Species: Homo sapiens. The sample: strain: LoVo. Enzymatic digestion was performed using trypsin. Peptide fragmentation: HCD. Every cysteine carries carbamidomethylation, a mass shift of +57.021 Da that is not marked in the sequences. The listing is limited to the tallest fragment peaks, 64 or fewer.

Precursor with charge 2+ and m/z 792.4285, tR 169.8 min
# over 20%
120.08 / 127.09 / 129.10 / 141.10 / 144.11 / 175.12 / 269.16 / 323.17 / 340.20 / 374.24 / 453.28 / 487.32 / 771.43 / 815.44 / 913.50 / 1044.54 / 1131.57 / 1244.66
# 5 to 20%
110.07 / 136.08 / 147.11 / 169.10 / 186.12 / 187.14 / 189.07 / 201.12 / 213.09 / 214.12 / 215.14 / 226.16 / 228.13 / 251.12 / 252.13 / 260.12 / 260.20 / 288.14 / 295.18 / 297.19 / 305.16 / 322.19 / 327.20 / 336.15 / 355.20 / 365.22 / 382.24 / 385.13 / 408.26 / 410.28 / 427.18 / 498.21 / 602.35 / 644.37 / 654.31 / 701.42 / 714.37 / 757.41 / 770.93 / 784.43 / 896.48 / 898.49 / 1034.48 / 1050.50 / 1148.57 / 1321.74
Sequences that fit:
#1 (carb)-APKISMPDVDLNLK (confidence 0.80)
#2 APK(carb)ISMPDVDLNLK (confidence 0.20)
Source protein: Neuroblast differentiation-associated protein AHNAK (AHNAK, Q09666)
Residues: 1320-1333
Organism: Homo sapiens
Peak annotations, taking the likeliest candidate: 129.10 (y1-H2O), 147.11 (y1), 201.12 (internal-IS), 213.09 (internal-PD), 226.16 (internal-PK), 228.13 (internal-LN), 260.20 (y2), 322.19 (b3-H2O), 323.17 (b3-NH3), 340.20 (b3), 374.24 (y3), 427.18 (internal-PDVD), 453.28 (b4), 487.32 (y4), 602.35 (y5), 654.31 (b12-NH3^2+), 701.42 (y6), 896.48 (y8-NH3), 913.50 (y8), 1044.54 (y9), 1131.57 (y10), 1244.66 (y11)